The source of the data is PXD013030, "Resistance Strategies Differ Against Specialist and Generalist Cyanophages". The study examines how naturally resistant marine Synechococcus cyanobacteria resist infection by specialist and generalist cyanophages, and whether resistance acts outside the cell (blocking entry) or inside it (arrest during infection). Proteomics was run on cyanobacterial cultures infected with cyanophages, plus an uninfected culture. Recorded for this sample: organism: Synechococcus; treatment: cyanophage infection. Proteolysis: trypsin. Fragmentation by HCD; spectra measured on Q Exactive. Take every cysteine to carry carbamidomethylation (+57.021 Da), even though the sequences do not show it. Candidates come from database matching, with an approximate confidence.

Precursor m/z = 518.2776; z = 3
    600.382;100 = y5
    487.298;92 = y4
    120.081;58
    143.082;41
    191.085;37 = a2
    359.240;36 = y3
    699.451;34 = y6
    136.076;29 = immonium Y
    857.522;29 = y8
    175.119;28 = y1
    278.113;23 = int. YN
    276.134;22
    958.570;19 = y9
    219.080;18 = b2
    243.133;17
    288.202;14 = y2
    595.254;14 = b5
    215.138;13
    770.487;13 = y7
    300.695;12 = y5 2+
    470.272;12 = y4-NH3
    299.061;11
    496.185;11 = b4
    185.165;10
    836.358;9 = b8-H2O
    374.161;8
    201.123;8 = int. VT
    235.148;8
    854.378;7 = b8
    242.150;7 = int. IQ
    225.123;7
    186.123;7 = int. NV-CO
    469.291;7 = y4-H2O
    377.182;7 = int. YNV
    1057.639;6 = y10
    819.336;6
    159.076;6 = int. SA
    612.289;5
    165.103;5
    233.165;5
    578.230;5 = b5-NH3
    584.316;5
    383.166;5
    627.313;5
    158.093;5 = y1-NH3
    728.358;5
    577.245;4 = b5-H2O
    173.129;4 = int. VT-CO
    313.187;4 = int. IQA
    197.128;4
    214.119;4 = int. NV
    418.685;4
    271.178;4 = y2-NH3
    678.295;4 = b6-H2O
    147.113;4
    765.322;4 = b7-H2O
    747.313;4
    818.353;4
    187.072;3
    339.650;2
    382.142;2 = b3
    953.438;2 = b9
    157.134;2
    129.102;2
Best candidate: SMYNVTSAVIQALR - secure
Modifications: none | Elemental formula: C67H113N19O21S | Monoisotopic mass: 1551.8079 Da | Error: +2.0 ppm | Share of listed intensity explained: 70% | Bonds covered: 12 of 13 | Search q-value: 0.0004 | Precursor neutral mass: 1551.811 Da